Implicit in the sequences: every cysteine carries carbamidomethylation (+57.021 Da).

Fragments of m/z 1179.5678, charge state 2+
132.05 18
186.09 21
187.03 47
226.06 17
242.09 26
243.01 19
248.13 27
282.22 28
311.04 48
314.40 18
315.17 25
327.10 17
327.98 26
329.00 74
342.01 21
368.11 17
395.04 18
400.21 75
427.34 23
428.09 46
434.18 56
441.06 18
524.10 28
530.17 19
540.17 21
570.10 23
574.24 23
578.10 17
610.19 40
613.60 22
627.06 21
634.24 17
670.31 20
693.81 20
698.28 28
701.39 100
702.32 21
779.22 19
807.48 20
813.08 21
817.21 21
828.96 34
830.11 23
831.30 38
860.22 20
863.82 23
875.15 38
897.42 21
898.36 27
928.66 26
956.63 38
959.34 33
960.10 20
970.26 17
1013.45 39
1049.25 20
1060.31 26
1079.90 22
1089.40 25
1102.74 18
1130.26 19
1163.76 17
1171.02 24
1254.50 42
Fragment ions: a2 187.03, y2 248.13, b3-H2O 311.04, b3 329.00, a4 400.21, b4 428.09, y4 434.18, y5-NH3 530.17, b6-NH3 610.19, b6 627.06, y7 701.39, y7 isotope 702.32, y9 959.34
Leading candidate: LTNVQAQQEEEEEEGPLSVTK
Match probability: 0.90
Other possibilities: none in contention
PTMs: none; Theoretical neutral mass: 2357.1234 Da; Precursor mass error: -1.0 ppm; Intensity explained: 34%; Bonds covered: 7 of 20; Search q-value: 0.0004; Source protein: DNA repair protein Rad51 homolog (spn-A, Q27297); Precursor neutral mass: 2357.121 Da; Order not fixed by the main ion series: L1-N3, Q5-A6, Q7-E12, G15-L17, S18-V19, T20-K21

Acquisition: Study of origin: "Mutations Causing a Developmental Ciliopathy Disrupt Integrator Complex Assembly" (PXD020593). The study covers Drosophila melanogaster and Homo sapiens. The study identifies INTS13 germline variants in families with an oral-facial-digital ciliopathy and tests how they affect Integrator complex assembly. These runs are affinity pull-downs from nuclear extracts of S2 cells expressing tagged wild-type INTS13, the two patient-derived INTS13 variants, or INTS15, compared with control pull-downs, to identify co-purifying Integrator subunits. Conditions of this sample: strain: S2. Digest: trypsin. Acquired on Orbitrap Fusion. MS2 resolution: low (0.5 m/z tolerance).